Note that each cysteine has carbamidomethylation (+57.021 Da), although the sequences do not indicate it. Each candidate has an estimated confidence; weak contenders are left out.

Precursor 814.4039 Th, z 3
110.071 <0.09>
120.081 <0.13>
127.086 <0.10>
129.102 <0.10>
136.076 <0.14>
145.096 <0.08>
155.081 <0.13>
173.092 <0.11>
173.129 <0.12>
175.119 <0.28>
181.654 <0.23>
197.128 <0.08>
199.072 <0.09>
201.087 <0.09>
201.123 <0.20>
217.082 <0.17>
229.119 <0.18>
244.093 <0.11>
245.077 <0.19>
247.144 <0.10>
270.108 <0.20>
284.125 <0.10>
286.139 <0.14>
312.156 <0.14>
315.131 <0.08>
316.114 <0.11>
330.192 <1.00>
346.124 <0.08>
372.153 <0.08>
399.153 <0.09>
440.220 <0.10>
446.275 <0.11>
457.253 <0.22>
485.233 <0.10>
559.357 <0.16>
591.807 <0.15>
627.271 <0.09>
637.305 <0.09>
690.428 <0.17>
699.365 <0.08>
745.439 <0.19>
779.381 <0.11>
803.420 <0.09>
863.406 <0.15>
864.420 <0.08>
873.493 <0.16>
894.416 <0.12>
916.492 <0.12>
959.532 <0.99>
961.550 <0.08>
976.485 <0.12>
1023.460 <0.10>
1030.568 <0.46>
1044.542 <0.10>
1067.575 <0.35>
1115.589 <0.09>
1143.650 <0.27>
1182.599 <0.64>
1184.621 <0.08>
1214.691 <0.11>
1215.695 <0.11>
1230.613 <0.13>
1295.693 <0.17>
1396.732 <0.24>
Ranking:
* ATDEAETVEVTIN(deam)GHQWLTGLR, probability 0.90
Modified residues: deamidation on N13
Formula: C105H165N29O38
Calculated mass: 2440.1870 Da
Precursor mass error: +1.2 ppm
Matched intensity: 32%
Bond coverage: 10 of 21
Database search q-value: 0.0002
Residues the ladder does not order: A1-T2, D3-V10, G14-H15, T19-L21
Marked peaks: {"y1 +R": 175.119, "y4 +TGL": 446.275, "y5 +L": 559.357, "y6 +W": 745.439, "y7 +Q": 873.493, "y9 +GH": 1067.575, "y10 +N(deam)": 1182.599, "y10^2": 591.807, "y11 +I": 1295.693, "y12 +T": 1396.732, "b2 +AT": 173.092, "b2-H2O": 155.081, "b3-H2O": 270.108, "b4-H2O": 399.153, "a2": 145.096, "int(IN(deam)G)": 286.139, "int(DEA)": 316.114, "int(TDE)": 346.124, "imm H": 110.071}

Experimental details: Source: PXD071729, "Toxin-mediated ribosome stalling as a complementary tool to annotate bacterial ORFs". Sample from Mycobacterium tuberculosis H37Rv. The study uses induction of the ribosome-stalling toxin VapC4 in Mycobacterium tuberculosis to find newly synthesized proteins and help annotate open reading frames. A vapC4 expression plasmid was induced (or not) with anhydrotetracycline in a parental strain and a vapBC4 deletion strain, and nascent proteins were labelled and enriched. enzyme=trypsin. Instrument = Orbitrap Eclipse.